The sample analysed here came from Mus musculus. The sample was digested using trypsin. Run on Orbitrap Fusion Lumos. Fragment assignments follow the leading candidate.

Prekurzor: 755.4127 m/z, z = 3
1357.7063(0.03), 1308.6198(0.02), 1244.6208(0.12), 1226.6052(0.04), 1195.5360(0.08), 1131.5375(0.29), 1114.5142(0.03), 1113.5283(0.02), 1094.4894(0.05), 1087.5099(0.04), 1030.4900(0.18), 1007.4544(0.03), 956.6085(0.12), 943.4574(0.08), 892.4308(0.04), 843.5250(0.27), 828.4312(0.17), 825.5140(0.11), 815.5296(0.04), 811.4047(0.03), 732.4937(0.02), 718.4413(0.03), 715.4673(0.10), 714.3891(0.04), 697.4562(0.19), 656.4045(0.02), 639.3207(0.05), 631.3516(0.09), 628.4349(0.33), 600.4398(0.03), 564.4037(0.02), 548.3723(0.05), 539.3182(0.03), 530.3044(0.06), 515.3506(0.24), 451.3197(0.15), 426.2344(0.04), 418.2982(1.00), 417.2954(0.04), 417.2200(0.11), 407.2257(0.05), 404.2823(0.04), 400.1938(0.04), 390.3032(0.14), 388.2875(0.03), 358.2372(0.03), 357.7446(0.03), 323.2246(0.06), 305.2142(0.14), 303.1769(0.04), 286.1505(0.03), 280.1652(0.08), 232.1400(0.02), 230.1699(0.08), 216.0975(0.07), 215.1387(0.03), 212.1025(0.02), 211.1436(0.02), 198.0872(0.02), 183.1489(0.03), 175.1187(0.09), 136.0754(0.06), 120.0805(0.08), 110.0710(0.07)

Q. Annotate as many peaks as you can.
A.
175.1187 y1
183.1489 int(PL-CO)
198.0872 int(SQ-H2O)
211.1436 int(PL)
215.1387 int(LT)
216.0975 int(SQ)
286.1505 y2-NH3
303.1769 y2
305.2142 tag ion
390.3032 a1
400.1938 y3-NH3
417.2200 y3
418.2982 b1
426.2344 int(PLSQ)
515.3506 b2
530.3044 y4
539.3182 int(PLSQL)
600.4398 a3
628.4349 b3
631.3516 y5
697.4562 b4-H2O
714.3891 y6-CH4SO
715.4673 b4
815.5296 a5
825.5140 b5-H2O
828.4312 y7-CH4SO
843.5250 b5
892.4308 y7
943.4574 y8-CH4SO
956.6085 b6
1007.4544 y8
1030.4900 y9-CH4SO
1094.4894 y9
1131.5375 y10-CH4SO
1195.5360 y10
1244.6208 y11-CH4SO
1308.6198 y11
1357.7063 y12-CH4SO

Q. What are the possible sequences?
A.
1. (+304.21)-IPLSQLLTSDNM(+15.99)TINQR, probability 99%

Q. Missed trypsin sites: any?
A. Zero.

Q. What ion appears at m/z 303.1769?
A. The annotation at m/z 303.1769 is y2, which stands for the last 2 residues (QR), charge 1+.

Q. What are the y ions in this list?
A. y1, y2, y3, y4, y5, y7, y8, y9, y10 and y11.